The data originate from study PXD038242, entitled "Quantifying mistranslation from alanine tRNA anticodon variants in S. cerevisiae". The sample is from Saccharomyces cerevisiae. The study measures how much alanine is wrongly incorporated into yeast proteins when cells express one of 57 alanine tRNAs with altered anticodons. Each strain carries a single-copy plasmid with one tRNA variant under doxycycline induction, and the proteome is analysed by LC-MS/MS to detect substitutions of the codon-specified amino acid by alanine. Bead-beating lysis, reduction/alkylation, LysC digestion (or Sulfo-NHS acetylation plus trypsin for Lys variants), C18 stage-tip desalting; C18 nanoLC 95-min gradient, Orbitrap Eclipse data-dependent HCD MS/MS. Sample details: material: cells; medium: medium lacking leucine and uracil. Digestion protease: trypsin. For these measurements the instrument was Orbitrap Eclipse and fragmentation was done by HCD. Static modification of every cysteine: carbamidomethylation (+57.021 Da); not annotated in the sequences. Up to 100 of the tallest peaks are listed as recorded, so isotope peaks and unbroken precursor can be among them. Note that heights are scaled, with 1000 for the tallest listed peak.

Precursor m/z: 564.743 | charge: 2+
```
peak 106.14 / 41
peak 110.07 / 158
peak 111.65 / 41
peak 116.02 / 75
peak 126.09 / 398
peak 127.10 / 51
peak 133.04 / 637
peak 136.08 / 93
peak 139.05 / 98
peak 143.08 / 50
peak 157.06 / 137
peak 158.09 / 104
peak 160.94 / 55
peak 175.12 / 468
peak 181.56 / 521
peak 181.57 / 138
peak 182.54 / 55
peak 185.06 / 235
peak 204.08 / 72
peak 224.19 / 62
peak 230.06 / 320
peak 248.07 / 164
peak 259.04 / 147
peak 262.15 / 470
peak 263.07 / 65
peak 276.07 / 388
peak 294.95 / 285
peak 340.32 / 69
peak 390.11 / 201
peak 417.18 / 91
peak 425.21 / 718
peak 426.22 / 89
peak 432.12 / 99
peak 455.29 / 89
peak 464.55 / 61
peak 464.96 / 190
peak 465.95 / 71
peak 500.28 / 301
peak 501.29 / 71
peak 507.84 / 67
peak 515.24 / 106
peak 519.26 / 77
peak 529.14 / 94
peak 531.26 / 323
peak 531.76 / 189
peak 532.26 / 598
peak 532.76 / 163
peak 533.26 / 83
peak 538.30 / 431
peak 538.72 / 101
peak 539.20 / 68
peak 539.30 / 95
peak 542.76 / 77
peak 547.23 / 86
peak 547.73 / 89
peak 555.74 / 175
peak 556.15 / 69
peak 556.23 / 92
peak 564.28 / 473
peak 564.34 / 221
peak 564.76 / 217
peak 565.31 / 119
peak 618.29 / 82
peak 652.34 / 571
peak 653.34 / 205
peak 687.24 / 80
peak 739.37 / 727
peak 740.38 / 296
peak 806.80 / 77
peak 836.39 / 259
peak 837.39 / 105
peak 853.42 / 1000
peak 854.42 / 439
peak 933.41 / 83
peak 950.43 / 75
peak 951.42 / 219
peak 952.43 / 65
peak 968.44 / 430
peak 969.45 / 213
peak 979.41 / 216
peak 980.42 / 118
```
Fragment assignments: 175.12 = y(1), 262.15 = y(2), 425.21 = y(3), 538.30 = y(4), 652.34 = y(5), 739.37 = y(6), 853.42 = y(7), 968.44 = y(8), 276.07 = b(2), 390.11 = b(3), 158.09 = y(1)-NH3, 836.39 = y(7)-NH3, 950.43 = y(8)-H2O, 951.42 = y(8)-NH3, 687.24 = b(6)-NH3, 133.04 = a(1), 248.07 = a(2), 555.74 = prec-H2O++, 136.08 = Imm-Y, 426.22 = y(3) isotope, 539.30 = y(4) isotope, 556.23 = prec-H2O++ isotope, 653.34 = y(5) isotope, 740.38 = y(6) isotope, 837.39 = y(7)-NH3 isotope, 854.42 = y(7) isotope, 969.45 = y(8) isotope
Proposed peptide: CDNSNLYSR (confidence 0.99)
Calculated monoisotopic mass: 1127.4666 Da
Share of listed intensity explained: 53%
Bond coverage: 8 of 8
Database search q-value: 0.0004
Order not shown by the fragments: none